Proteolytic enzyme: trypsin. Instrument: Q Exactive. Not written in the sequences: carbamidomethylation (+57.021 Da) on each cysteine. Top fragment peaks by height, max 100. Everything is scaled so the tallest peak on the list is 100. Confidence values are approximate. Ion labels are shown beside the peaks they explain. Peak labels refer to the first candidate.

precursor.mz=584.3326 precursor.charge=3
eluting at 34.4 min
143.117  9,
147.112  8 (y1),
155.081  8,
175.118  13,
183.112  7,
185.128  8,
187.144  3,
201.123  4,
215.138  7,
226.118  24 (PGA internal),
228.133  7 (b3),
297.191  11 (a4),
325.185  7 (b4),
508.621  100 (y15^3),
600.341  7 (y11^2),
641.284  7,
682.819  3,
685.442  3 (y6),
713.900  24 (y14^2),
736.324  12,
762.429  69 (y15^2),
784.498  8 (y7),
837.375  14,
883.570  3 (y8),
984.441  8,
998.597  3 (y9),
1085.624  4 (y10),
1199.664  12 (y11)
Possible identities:
1. GAVPGAVNSDVVVRPSVK 99%
Formula: C76H131N23O24; Backbone bonds with an ion: 9 of 17; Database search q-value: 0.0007; Measured neutral mass: 1749.976 Da; Residues whose order the peaks leave open: G1-V3, G5-V7, V13-V17